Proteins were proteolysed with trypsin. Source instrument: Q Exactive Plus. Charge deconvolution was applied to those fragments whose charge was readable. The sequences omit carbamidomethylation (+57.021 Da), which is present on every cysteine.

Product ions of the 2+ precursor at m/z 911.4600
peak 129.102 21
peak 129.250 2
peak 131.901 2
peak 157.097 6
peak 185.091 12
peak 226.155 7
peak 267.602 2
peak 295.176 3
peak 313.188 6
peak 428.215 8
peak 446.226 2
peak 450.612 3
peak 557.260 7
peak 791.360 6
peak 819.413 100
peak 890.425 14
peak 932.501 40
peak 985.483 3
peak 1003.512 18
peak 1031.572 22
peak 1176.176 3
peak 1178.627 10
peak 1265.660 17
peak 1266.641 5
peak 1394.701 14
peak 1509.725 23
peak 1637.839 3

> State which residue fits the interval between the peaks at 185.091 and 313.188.
A residue mass of 128.095, that of lysine (K), matches the observed gap of 128.097.

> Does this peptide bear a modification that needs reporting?
No, there is none to report.

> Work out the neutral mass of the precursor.
It is 1820.905 Da, since (m/z − 1.00728) × 2 gives that value.

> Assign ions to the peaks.
y7 = 819.413 | y8 +L = 932.501 | y9 +V = 1031.572 | y10 +F = 1178.627 | y11 +S = 1265.660 | y12 +E = 1394.701 | y13 +D = 1509.725 | y14 +K = 1637.839 | b2 +SP = 185.091 | b3 +K = 313.188 | b4 +D = 428.215 | b5 +E = 557.260 | b7 +SF = 791.360 | b8 +V = 890.425 | b9 +L = 1003.512 | b3-18 = 295.176 | b9-18 = 985.483 | a2 = 157.097 | internal PK = 226.155

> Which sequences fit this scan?
SPKDESFVLPYQAANR
Match probability: 99%
Alternatives: none found

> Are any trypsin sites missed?
1, located after K3.

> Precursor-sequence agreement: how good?
Calc. m/z 911.4601, error -0.1 ppm.